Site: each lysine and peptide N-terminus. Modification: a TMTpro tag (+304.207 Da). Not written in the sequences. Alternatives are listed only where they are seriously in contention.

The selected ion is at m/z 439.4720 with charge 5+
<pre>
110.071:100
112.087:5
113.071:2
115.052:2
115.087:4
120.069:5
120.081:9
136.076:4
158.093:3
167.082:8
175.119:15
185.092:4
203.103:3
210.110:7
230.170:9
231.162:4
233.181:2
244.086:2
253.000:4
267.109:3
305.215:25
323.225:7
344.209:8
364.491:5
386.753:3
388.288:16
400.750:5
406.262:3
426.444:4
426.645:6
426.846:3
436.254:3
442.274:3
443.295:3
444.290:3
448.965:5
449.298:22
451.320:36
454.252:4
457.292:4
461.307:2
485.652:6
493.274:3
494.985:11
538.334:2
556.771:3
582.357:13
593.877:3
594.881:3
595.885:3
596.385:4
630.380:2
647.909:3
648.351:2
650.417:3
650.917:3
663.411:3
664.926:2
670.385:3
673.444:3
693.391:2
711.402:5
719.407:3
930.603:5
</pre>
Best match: RPEILKHEMK 99%
Modifications: only the fixed ones
Matched peaks: 110.071 [immonium H] | 451.320 [y1] | 305.215 [intact tag] | 449.298 [b6^3] | 582.357 [y2] | 494.985 [b7^3] | 344.209 [b3^2] | 112.087 [immonium R-NH3] | 400.750 [b4^2] | 711.402 [y3] | 457.292 [b5^2] | 231.162 [b1^2] | 673.444 [b6^2] | 670.385 [b3-NH3] | 267.109 [internal HE] | 664.926 [b6-NH3^2] | 693.391 [y3-H2O]

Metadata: The sample was prepared from Homo sapiens. Recorded for this sample: strain: LNCaP; material: nuclear lysate. Digest: trypsin. Recorded with HCD fragmentation (instrument: Orbitrap Exploris 480).